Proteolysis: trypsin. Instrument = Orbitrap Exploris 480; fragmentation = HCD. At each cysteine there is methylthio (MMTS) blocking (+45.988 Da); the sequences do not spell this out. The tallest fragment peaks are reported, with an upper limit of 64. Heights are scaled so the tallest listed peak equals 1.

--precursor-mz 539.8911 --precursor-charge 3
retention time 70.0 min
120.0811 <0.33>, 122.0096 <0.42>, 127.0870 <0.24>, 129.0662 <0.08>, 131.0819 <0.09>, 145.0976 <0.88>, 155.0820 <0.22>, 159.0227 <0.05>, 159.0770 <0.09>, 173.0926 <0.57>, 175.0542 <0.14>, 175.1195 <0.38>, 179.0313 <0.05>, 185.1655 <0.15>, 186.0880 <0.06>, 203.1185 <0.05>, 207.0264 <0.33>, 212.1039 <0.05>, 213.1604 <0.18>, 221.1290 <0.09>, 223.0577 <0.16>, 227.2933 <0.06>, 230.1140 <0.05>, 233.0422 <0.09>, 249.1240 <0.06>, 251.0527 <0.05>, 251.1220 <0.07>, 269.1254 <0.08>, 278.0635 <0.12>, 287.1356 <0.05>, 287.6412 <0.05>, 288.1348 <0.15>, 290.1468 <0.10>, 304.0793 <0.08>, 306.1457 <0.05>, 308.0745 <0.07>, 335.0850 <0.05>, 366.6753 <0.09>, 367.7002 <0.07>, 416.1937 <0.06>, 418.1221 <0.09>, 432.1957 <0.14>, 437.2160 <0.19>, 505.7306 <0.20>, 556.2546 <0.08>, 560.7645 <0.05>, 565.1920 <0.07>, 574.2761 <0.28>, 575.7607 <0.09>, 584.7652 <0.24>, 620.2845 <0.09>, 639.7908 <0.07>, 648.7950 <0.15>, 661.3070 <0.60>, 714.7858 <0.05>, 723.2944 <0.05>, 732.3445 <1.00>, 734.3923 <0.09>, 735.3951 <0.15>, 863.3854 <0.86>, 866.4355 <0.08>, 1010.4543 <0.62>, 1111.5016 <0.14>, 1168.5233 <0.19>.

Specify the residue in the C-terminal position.
R, that is, arginine.

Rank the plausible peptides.
* ATCGAGTFMASHFDR, probability 99%

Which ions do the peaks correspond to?
175.1195 (y1 +R) | 290.1468 (y2 +D) | 437.2160 (y3 +F) | 574.2761 (y4 +H) | 287.6412 (y4^2+) | 661.3070 (y5 +S) | 732.3445 (y6 +A) | 366.6753 (y6^2+) | 863.3854 (y7 +M) | 432.1957 (y7^2+) | 1010.4543 (y8 +F) | 505.7306 (y8^2+) | 1111.5016 (y9 +T) | 556.2546 (y9^2+) | 1168.5233 (y10 +G) | 584.7652 (y10^2+) | 620.2845 (y11^2+ +A) | 648.7950 (y12^2+ +G) | 723.2944 (y13^2+ +C) | 173.0926 (b2 +AT) | 575.7607 (y10-H2O^2+) | 639.7908 (y12-H2O^2+) | 714.7858 (y13-NH3^2+) | 155.0820 (b2-H2O) | 304.0793 (b3-H2O) | 145.0976 (a2) | 129.0662 (GA internal) | 131.0819 (GT-CO internal) | 159.0770 (GT internal) | 179.0313 (CG-CO internal) | 186.0880 (GAG internal) | 207.0264 (CG internal) | 212.1039 (AGT-H2O internal) | 221.1290 (TF-CO internal) | 223.0577 (TC-CO internal) | 230.1140 (AGT internal) | 233.0422 (TC-H2O internal) | 249.1240 (TF internal) | 251.0527 (TC internal) | 278.0635 (CGA internal) | 287.1356 (GAGT internal) | 288.1348 (GTF-H2O internal) | 306.1457 (GTF internal) | 308.0745 (TCG internal) | 335.0850 (CGAG internal) | 120.0811 (immonium F)

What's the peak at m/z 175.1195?
The ion y1 accounts for m/z 175.1195: the last residue (R), charge 1+.